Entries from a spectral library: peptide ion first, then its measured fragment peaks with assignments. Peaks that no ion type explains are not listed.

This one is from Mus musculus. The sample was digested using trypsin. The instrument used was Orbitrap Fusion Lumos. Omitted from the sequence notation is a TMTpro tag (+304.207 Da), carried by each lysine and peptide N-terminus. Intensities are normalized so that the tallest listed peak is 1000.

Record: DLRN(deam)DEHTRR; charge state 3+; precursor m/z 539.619
112.087 57 <imm R-NH3>
157.108 72 <y1-H2O>
175.119 673 <y1>
270.192 76 <internal LR>
385.219 174 <internal LRN(deam)>
420.241 1000 <b1>
500.246 72 <internal LRN(deam)D>
533.323 41 <b2>
569.327 84 <y4>
680.356 64 <y5-H2O>
689.425 165 <b3>
698.367 216 <y5>
795.383 86 <y6-H2O>
804.452 671 <b4>
813.394 373 <y6>
910.411 82 <y7-H2O>
919.478 166 <b5>
928.421 211 <y7>
1179.596 191 <y9-H2O>
1197.606 123 <y9>
1442.730 36 <b9>
Estimated probability: 0.99

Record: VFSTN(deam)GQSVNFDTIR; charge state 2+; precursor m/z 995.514
158.092 12 <y1-NH3>
175.119 132 <y1>
187.144 22 <internal TI-CO>
215.139 15 <internal TI>
234.123 10 <internal NF-CO>
262.119 13 <internal NF>
271.177 15 <y2-NH3>
288.203 35 <y2>
305.214 102 <intact tag>
371.240 12 <y3-H2O>
376.288 159 <a1>
389.251 331 <y3>
404.283 347 <b1>
478.193 18 <internal NFDT>
487.251 16 <y4-NH3>
504.278 40 <y4>
523.357 23 <a2>
551.351 105 <b2>
610.388 13 <a3>
620.373 15 <b3-H2O>
634.319 11 <y5-NH3>
638.383 74 <b3>
651.345 30 <y5>
711.436 15 <a4>
721.421 20 <b4-H2O>
739.431 48 <b4>
748.361 37 <y6-NH3>
765.388 37 <y6>
854.458 167 <b5>
864.456 21 <y7>
911.478 24 <b6>
951.489 43 <y8>
1039.537 29 <b7>
1079.547 19 <y9>
1108.558 35 <b8-H2O>
1118.558 43 <y10-H2O>
1126.567 27 <b8>
1136.569 1000 <y10>
1225.635 14 <b9>
1233.586 61 <y11-H2O>
1251.596 159 <y11>
1339.678 15 <b10>
1352.642 56 <y12>
1439.674 73 <y13>
1568.734 13 <y14-H2O>
1586.743 143 <y14>
1601.775 17 <b12>
1685.809 22 <b13-NH3>
Estimated probability: 0.99